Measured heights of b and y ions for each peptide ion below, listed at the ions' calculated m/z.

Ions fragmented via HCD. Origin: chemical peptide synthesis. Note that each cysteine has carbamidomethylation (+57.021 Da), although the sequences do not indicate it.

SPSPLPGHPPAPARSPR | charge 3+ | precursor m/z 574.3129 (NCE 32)
948.54 ... 4.00 y9+, 768.92 ... 34.01 y15++, 725.41 ... 54.98 y14++, 676.88 ... 11.00 y13++,
620.34 ... 100.00 y12++, 571.81 ... 4.00 y11++, 568.30 ... 4.00 b12++, 543.30 ... 4.00 y10++,
482.26 ... 3.00 b5+, 474.77 ... 26.00 y9++, 426.25 ... 1.00 y8++, 369.18 ... 3.00 b4+,
272.12 ... 8.00 b3+, 185.09 ... 23.00 b2+, 175.12 ... 1.00 y1+

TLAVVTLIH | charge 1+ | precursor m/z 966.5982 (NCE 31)
698.44 ... 30.00 b7+, 585.36 ... 46.00 b6+, 582.36 ... 21.00 y5+, 484.31 ... 36.01 b5+,
483.29 ... 60.99 y4+, 385.24 ... 100.00 b4+, 382.24 ... 22.00 y3+, 286.18 ... 91.99 b3+,
269.16 ... 54.00 y2+, 215.14 ... 31.01 b2+, 156.08 ... 77.98 y1+

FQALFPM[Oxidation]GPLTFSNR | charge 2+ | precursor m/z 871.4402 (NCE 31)
1466.75 ... 7.00 y13+, 1395.71 ... 6.00 y12+, 1282.62 ... 23.00 y11+, 1219.62 ... 5.00 b11+,
1135.56 ... 100.00 y10+, 1038.50 ... 5.00 y9+, 891.47 ... 22.00 y8+, 834.45 ... 9.00 y7+,
641.82 ... 14.00 y11++, 624.31 ... 6.00 y5+, 607.32 ... 5.00 b5+, 568.28 ... 42.99 y10++,
523.26 ... 8.00 y4+, 519.76 ... 1.00 y9++, 460.26 ... 20.00 b4+, 376.19 ... 6.00 y3+,
347.17 ... 89.01 b3+, 289.16 ... 2.00 y2+, 276.13 ... 60.01 b2+, 175.12 ... 3.00 y1+

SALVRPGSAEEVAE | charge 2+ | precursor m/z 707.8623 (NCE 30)
1267.66 ... 11.00 b13+, 1256.65 ... 6.00 y12+, 1196.63 ... 46.00 b12+, 1097.56 ... 100.00 b11+,
1044.50 ... 8.00 y10+, 968.52 ... 27.00 b10+, 888.39 ... 6.00 y9+, 839.47 ... 9.00 b9+,
634.34 ... 10.00 b13++, 598.82 ... 23.00 b12++, 549.28 ... 58.98 b11++, 527.33 ... 34.01 b5+,
484.76 ... 14.00 b10++, 371.23 ... 7.00 b4+, 318.17 ... 4.00 y3+, 272.16 ... 18.99 b3+,
219.10 ... 68.02 y2+, 159.08 ... 10.00 b2+, 148.06 ... 30.00 y1+

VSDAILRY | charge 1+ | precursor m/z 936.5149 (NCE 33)
755.44 ... 22.00 b7+, 750.41 ... 6.00 y6+, 635.39 ... 100.00 y5+, 599.34 ... 4.00 b6+,
564.35 ... 4.00 y4+, 486.26 ... 18.99 b5+, 451.27 ... 5.00 y3+, 373.17 ... 42.99 b4+,
338.18 ... 7.00 y2+, 302.13 ... 13.00 b3+, 187.11 ... 2.00 b2+

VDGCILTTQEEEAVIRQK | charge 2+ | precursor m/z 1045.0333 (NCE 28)
1657.91 ... 9.00 y14+, 1544.83 ... 72.02 y13+, 1431.74 ... 100.00 y12+, 1330.70 ... 60.99 y11+,
1229.65 ... 24.00 y10+, 1101.59 ... 30.00 y9+, 995.50 ... 15.00 y17++, 988.48 ... 9.00 b9+,
972.55 ... 28.00 y8+, 937.99 ... 72.02 y16++, 843.50 ... 17.00 y7+, 829.46 ... 18.01 y14++,
772.92 ... 22.00 y13++, 714.46 ... 20.00 y6+, 658.32 ... 20.00 b6+, 643.42 ... 21.00 y5+,
545.24 ... 23.00 b5+, 544.36 ... 27.00 y4+, 432.15 ... 37.01 b4+, 431.27 ... 40.99 y3+

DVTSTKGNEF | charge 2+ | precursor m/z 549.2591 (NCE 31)
932.43 ... 11.00 b9+, 883.42 ... 100.00 y8+, 803.39 ... 5.00 b8+, 782.37 ... 40.99 y7+,
695.34 ... 25.00 y6+, 689.35 ... 1.00 b7+, 594.29 ... 14.00 y5+, 466.19 ... 1.00 y4+,
442.21 ... 7.00 y8++, 316.15 ... 14.00 b3+, 295.13 ... 2.00 y2+, 215.10 ... 68.99 b2+,
166.09 ... 39.99 y1+

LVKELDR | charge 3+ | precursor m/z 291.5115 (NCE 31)
660.37 ... 25.00 y5+, 532.27 ... 100.00 y4+, 403.23 ... 31.01 y3+, 380.22 ... 3.00 y6++,
330.69 ... 20.00 y5++, 290.15 ... 13.00 y2+, 175.12 ... 45.00 y1+